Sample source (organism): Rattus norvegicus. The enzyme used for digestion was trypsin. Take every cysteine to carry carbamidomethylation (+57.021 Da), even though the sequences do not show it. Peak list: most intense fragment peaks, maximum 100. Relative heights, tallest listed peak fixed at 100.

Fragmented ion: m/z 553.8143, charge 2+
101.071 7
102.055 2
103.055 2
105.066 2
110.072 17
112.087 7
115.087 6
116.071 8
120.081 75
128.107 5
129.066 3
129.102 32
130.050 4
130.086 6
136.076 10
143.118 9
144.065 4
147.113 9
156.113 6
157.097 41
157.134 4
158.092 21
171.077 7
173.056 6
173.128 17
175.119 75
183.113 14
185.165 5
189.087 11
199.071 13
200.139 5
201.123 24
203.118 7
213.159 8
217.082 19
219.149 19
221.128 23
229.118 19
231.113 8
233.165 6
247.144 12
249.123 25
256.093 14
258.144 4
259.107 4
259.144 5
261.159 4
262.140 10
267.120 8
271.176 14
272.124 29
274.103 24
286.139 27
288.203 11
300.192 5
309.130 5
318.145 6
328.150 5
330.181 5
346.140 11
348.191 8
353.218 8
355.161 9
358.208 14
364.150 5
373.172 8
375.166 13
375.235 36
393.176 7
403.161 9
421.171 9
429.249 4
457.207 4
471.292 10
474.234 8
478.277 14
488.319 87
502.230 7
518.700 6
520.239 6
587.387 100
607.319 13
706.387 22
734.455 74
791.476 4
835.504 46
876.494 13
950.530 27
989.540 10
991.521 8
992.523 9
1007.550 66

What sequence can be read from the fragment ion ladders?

The precursor m/z of 553.8143 at charge 2+ translates to a neutral mass of 1105.614 Da.

y ions, from the C-terminus, starting at water plus a proton (19.018):
y1 175.119: +156.101 = R
y2 288.203: +113.084 = L/I
y3 375.235: +87.032 = S
y4 488.319: +113.084 = L/I
y5 587.387: +99.068 = V
y6 734.455: +147.068 = F
y7 835.504: +101.049 = T
y8 950.530: +115.026 = D
y9 1007.550: +57.020 = G
Last y ion to whole peptide (MH+): 99.07 = V

From the N-terminus, the b series, with one proton (1.007) as its origin:
b? 157.097: +156.090 = a gap consistent with R, or G + V
b? 272.124: +115.027 = D
b? 373.172: +101.048 = T
b? 520.239: +147.067 = F

Peptide matched to the spectrum: VGDTFVLSLR, computed mass 1105.613 Da. The mass differences alone cannot distinguish L from I.

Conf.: 99%
Interpreted peaks: 587.387 = y5, 488.319 = y4, 120.081 = imm. F, 175.119 = y1, 734.455 = y6, 1007.550 = y9, 835.504 = y7, 157.097 = b2, 375.235 = y3, 129.102 = a2, 272.124 = b3, 950.530 = y8, 249.123 = internal-TF, 274.103 = internal-GDT, 201.123 = internal-LS, 221.128 = internal-TF-CO, 158.092 = y1-NH3, 217.082 = internal-DT, 219.149 = internal-FV-CO, 173.128 = internal-LS-CO, 183.113 = internal-LS-H2O, 256.093 = internal-GDT-H2O, 271.176 = y2-NH3, 358.208 = y3-NH3, 199.071 = internal-DT-H2O, 247.144 = internal-FV, 346.140 = internal-DTF-H2O, 189.087 = internal-DT-CO, 288.203 = y2, 989.540 = y9-H2O, 471.292 = y4-NH3, 355.161 = b4-H2O, 421.171 = internal-GDTF, 231.113 = internal-TF-H2O, 348.191 = internal-TFV, 213.159 = internal-VL, 373.172 = b4, 502.230 = b5-H2O, 112.087 = imm. R-NH3, 173.056 = internal-GD, 520.239 = b5, 364.150 = internal-DTF, 300.192 = internal-VLS, 185.165 = internal-VL-CO, 330.181 = internal-TFV-H2O